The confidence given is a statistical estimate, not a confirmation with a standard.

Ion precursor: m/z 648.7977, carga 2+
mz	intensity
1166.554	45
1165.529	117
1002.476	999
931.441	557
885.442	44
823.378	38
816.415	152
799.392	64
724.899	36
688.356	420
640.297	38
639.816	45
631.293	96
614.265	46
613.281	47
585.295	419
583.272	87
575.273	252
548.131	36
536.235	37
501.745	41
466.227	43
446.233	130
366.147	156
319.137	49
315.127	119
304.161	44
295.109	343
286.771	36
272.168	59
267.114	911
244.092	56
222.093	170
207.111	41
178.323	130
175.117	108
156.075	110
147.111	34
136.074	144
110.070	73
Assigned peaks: [(175.117, "y1"), (304.161, "y2"), (446.233, "y4"), (575.273, "y5"), (688.356, "y6"), (816.415, "y7"), (931.441, "y8"), (466.227, "y8²⁺"), (1002.476, "y9"), (501.745, "y9²⁺"), (1165.529, "y10"), (583.272, "y10²⁺"), (295.109, "b2"), (366.147, "b3"), (799.392, "y7-NH3"), (267.114, "a2"), (244.092, "int(DQ)"), (315.127, "int(ADQ)"), (136.074, "imm Y")]
Interpretation: MYADQIEAAER
Estimated probability: 99%
Mods: none | Bond coverage: 9 of 10 | Neutral mass: 1295.581 Da | Order taken from the database: none

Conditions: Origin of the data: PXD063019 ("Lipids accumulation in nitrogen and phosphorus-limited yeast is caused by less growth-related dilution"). Species listed for the study: Yarrowia lipolytica and Rhodotorula toruloides. Experimental condition: strain: IFO0880; material: cells; method: label-free data-dependent acquisition, Orbitrap Fusion Lumos. Peptides were generated by digestion with trypsin. For these spectra the fragmentation method was HCD.